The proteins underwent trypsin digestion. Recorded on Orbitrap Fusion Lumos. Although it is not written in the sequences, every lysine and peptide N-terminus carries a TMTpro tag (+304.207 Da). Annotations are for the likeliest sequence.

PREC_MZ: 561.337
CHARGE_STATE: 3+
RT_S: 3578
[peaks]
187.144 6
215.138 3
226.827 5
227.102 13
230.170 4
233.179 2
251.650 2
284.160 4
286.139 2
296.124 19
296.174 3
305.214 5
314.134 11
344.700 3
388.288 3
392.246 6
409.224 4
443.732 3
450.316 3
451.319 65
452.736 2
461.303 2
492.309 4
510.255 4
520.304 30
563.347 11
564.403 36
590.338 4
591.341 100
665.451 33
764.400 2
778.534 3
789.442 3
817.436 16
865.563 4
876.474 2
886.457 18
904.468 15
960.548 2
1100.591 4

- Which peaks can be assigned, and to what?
  591.341 b3, 451.319 y1, 564.403 y2, 665.451 y3, 520.304 b2, 296.124 PES-H2O internal, 886.457 b6-H2O, 817.436 b5, 904.468 b6, 227.102 PE internal, 314.134 PES internal, 563.347 a3, 392.246 b1, 187.144 LT-CO internal, 305.214 whole tag, 492.309 a2, 865.563 y5, 1100.591 b8-H2O, 789.442 a5, 215.138 LT internal, 778.534 y4, 876.474 a6

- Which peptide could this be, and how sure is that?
  SQAPESLTLK
Probability: 99%

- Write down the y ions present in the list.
  y1, y2, y3, y4 and y5.

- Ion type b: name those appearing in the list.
  b1, b2, b3, b5 and b6.